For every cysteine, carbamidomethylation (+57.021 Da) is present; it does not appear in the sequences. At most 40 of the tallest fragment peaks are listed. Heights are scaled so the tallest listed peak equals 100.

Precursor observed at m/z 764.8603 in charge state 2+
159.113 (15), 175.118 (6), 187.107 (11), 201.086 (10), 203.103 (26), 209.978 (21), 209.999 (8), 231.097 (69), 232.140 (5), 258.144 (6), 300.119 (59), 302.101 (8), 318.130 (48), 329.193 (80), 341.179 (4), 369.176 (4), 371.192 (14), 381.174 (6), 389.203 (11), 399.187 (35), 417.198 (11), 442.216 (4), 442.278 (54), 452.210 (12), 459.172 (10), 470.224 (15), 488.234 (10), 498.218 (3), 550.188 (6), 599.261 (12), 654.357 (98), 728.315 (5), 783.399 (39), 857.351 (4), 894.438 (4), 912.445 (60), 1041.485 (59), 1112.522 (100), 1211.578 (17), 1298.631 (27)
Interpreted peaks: 175.118 y(1); 232.140 y(2); 329.193 y(3); 442.278 y(4); 654.357 y(6); 783.399 y(7); 912.445 y(8); 1041.485 y(9); 1112.522 y(10); 1298.631 y(12); 231.097 b(2); 318.130 b(3); 417.198 b(4); 488.234 b(5); 894.438 y(8)-H2O; 300.119 b(3)-H2O; 399.187 b(4)-H2O; 470.224 b(5)-H2O; 599.261 b(6)-H2O; 728.315 b(7)-H2O; 857.351 b(8)-H2O; 203.103 a(2); 389.203 a(4); 159.113 SV-CO internal; 187.107 SV internal; 201.086 AE internal; 258.144 SVA internal; 459.172 AEEE internal
Assignment: TESVAEEEPDLPGR - high, 99%
Modifications: none
Theoretical neutral mass: 1527.7053 Da
Precursor mass error: +0.5 ppm
Bonds covered: 11 of 13
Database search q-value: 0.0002
Stretches of unproven order: T1-E2, P9-D10

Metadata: The sample was taken from Arabidopsis thaliana. Conditions of this sample: strain: Columbia-0; genotype: wild type. The digesting enzyme was trypsin. MS/MS on Q Exactive HF, fragmentation by HCD.